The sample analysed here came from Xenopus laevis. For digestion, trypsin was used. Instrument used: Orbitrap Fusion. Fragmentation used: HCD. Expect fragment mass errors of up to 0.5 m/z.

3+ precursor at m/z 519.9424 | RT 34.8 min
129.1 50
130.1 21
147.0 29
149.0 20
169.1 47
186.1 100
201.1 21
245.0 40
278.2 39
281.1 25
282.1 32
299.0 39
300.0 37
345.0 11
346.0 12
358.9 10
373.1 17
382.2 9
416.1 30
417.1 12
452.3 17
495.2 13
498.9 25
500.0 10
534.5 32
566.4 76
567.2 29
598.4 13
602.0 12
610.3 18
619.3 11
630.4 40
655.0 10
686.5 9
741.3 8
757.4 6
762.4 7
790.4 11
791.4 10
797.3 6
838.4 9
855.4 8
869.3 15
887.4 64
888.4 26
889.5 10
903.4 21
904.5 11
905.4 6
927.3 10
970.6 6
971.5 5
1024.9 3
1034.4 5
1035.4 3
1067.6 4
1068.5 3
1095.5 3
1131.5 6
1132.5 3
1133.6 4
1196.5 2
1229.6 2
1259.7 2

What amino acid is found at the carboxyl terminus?
That is lysine (K).

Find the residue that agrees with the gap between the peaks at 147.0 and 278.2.
The observed gap, 131.2, agrees with the residue mass of methionine (M), 131.0.

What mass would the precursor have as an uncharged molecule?
1556.805 Da [(m/z − 1.00728) × 3].

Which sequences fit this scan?
GQIGAPM(ox)PGKVIDMK
ID confidence: 95%
Other candidates: none close

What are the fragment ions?
y1-H2O: 129.1
y1: 147.0
b2: 186.1
y2: 278.2
b3-H2O: 281.1
b3-NH3: 282.1
b3: 299.0
y10^2: 566.4
y11^2: 602.0
y12^2: 630.4
y7: 790.4
a9: 797.3
y8: 887.4
y8 13C: 888.4
y10: 1131.5
y10 13C: 1132.5
y12: 1259.7

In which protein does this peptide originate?
Pyruvate carboxylase (LOC108715122, A0A1L8GCZ4), residues 1109 to 1123.